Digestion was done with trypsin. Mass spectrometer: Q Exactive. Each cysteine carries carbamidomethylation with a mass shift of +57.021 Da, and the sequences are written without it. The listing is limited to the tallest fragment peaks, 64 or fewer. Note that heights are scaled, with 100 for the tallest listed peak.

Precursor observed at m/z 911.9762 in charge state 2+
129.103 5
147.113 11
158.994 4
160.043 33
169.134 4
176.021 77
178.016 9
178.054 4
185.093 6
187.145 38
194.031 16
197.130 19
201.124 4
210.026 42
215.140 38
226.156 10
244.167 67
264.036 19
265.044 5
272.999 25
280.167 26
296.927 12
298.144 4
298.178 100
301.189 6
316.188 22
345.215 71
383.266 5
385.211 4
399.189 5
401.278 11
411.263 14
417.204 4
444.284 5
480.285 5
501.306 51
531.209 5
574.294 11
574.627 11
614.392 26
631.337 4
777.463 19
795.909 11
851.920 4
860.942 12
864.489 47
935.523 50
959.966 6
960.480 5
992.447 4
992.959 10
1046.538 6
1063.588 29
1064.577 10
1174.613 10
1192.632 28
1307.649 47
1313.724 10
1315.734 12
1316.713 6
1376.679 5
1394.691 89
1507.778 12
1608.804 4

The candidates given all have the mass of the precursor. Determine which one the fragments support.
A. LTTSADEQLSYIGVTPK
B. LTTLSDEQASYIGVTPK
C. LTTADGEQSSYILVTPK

B, which is LTTLSDEQASYIGVTPK. Count of matched b and y ions: 12 for A, 18 for B and 8 for C.

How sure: 0.99
Labelled peaks: 298.18 [b3-H2O], 1394.69 [y13], 345.22 [y3], 244.17 [y2], 501.31 [y5], 935.52 [y9], 864.49 [y8], 1307.65 [y12], 187.15 [a2], 215.14 [b2], 1063.59 [y10], 1192.63 [y11], 614.39 [y6], 316.19 [b3], 777.46 [y7], 197.13 [b2-H2O], 411.26 [b4-H2O], 1507.78 [y14], 795.91 [y15-H2O++], 147.11 [y1], 1174.61 [y11-H2O], 226.16 [y2-H2O], 129.10 [y1-H2O], 1376.68 [y13-H2O], 444.28 [y4], 1608.80 [y15], 201.12 [internal LS], 631.34 [b6], 417.20 [internal TLSD]